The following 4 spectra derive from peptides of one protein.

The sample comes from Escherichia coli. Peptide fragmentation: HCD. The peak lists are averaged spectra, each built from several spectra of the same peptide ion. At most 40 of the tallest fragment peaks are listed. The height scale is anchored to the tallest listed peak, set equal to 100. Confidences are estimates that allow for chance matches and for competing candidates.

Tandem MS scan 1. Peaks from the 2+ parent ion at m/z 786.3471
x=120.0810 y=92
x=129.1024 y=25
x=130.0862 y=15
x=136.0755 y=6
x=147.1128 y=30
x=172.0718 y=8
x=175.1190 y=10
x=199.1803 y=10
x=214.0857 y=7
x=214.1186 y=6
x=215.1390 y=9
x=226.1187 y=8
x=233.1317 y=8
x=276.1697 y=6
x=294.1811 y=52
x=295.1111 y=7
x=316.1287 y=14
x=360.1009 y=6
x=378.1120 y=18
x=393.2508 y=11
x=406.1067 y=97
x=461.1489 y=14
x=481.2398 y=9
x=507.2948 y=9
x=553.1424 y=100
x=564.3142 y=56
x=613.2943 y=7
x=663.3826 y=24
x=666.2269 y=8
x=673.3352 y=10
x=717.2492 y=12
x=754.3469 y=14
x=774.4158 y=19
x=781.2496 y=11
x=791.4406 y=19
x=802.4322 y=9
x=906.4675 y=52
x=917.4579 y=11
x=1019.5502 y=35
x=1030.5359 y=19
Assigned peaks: {"F immonium": 120.0810, "y1-H2O": 129.1024, "y1-NH3": 130.0862, "y1": 147.1128, "int GN": 172.0718, "int NV": 214.1186, "y2-H2O": 276.1697, "y2": 294.1811, "int FM(ox)": 295.1111, "a3": 378.1120, "y3": 393.2508, "b3": 406.1067, "y4": 507.2948, "b4": 553.1424, "y5": 564.3142, "y6": 663.3826, "b5": 666.2269, "b6-CH4SO": 717.2492, "precursor-CH4SO^2": 754.3469, "y7-NH3": 774.4158, "b6": 781.2496, "y7": 791.4406, "y8": 906.4675, "y9": 1019.5502}
Interpretation: C(pyrocam)DFM(ox)LDQVGNVFK, 0.99

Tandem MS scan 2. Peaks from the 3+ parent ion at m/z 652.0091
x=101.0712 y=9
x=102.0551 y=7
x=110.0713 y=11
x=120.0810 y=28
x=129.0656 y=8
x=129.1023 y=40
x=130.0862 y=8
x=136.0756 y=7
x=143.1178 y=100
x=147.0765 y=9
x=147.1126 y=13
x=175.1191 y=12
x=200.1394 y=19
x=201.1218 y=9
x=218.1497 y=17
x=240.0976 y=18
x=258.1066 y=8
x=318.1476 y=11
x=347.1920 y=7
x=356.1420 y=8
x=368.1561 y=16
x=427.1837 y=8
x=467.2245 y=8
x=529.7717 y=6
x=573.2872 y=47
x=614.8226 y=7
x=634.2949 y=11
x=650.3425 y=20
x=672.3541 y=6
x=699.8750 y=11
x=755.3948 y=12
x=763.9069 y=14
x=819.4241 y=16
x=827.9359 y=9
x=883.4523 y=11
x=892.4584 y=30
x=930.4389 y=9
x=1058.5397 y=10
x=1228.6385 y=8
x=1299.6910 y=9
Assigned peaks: {"Q immonium": 101.0712, "E immonium": 102.0551, "int AG": 129.0656, "y1-H2O": 129.1023, "y1-NH3": 130.0862, "a2": 143.1178, "y1": 147.1126, "y2-H2O": 200.1394, "y2-NH3": 201.1218, "y2": 218.1497, "int EQ-H2O": 240.0976, "int EQ": 258.1066, "y3": 347.1920, "int PEE": 356.1420, "int PEEA": 427.1837, "y9^2": 529.7717, "y5": 573.2872, "y11^2": 614.8226, "y12^2": 650.3425, "y6": 672.3541, "y13^2": 699.8750, "y14-NH3^2": 755.3948, "y14^2": 763.9069, "y15-NH3^2": 819.4241, "y15^2": 827.9359, "y16-H2O^2": 883.4523, "y16^2": 892.4584, "y8": 930.4389, "y9": 1058.5397, "y11": 1228.6385, "y12": 1299.6910}
Interpretation: AVEQQVAGLKEEVPEEAK, 0.99

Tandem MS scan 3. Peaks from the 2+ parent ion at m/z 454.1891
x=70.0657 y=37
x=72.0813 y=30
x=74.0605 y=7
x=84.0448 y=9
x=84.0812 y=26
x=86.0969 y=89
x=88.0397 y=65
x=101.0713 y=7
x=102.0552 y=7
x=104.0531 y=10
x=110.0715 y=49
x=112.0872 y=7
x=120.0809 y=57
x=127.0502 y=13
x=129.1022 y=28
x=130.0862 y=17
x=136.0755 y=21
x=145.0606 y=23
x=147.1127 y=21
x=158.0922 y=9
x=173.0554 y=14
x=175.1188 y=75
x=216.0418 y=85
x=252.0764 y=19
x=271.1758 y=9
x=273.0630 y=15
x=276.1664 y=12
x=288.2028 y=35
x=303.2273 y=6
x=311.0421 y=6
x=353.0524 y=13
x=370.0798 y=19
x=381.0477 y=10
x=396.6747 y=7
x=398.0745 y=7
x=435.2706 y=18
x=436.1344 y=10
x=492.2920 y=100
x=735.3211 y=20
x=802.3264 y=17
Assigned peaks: {"L/I immonium": 86.0969, "a1": 88.0397, "R-NH3 immonium": 112.0872, "F immonium": 120.0809, "Y immonium": 136.0755, "a2": 145.0606, "y1-NH3": 158.0922, "b2": 173.0554, "y1": 175.1188, "Y(ph) immonium": 216.0418, "y2-NH3": 271.1758, "y2": 288.2028, "y6^2": 396.6747, "b3-H2O": 398.0745, "y3": 435.2706, "y4": 492.2920, "y5": 735.3211}
Interpretation: DGY(ph)GFLR, 0.99

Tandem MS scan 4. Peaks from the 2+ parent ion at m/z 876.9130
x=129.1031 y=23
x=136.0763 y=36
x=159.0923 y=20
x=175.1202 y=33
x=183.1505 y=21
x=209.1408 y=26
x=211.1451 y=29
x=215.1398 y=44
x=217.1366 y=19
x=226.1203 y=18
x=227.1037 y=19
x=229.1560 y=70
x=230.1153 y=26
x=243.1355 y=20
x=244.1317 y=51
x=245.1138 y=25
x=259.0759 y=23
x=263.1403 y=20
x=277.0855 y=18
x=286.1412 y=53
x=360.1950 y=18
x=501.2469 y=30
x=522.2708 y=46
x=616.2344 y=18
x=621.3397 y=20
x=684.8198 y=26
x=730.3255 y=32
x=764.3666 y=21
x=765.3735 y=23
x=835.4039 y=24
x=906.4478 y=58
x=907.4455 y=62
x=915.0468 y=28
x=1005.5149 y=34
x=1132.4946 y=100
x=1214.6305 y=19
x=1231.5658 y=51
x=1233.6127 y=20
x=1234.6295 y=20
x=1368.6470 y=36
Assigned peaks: {"Y immonium": 136.0763, "y1": 175.1202, "b3": 286.1412, "y3": 501.2469, "b5": 522.2708, "b6": 621.3397, "y11^2": 684.8198, "y5": 730.3255, "b10-H2O": 1005.5149, "y9": 1132.4946, "y10": 1231.5658, "y11": 1368.6470}
Interpretation: DGLVHVSSLDNDYYR, 0.99

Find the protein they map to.
Ribonuclease R (rnr, P21499).

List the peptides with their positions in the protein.
DGYGFLR (94-100), AVEQQVAGLKEEVPEEAK (240-257), CDFMLDQVGNVFK (636-648), DGLVHVSSLDNDYYR (669-683).

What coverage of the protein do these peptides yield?
That is 53 of 813 residues, so 7%.